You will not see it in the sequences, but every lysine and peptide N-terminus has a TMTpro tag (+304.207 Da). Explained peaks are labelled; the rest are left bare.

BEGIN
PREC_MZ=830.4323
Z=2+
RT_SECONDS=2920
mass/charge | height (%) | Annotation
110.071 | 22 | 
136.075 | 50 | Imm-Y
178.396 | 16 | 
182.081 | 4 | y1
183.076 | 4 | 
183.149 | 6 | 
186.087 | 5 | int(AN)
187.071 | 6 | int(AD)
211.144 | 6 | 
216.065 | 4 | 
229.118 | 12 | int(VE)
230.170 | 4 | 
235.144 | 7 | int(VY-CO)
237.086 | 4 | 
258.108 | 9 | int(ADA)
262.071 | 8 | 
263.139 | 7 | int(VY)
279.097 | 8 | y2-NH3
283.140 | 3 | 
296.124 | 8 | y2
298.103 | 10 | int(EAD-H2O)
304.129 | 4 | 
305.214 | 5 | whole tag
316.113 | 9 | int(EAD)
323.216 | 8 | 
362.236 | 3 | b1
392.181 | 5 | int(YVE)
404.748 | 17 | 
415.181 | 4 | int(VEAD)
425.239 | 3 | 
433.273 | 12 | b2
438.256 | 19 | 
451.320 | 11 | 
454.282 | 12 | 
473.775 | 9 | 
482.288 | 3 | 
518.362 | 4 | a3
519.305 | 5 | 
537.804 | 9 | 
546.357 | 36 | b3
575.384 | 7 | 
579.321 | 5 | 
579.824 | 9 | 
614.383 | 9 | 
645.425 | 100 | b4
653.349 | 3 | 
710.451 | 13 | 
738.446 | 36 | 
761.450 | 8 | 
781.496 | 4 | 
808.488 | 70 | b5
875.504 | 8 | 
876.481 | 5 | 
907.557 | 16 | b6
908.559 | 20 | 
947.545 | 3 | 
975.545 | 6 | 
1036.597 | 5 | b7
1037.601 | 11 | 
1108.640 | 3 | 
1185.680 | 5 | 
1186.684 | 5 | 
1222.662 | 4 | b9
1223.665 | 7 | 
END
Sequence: GALVYVEADAANY
Probability correct: 99%
PTMs: only the fixed ones; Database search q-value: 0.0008; Taxon: Saccharomyces cerevisiae; Precursor neutral mass: 1658.850 Da; Termini: one end was not made by the enzyme

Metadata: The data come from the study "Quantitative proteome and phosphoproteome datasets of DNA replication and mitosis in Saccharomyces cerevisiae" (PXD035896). Taxon: Saccharomyces cerevisiae. Proteins were digested with trypsin. Precursors were fragmented using HCD.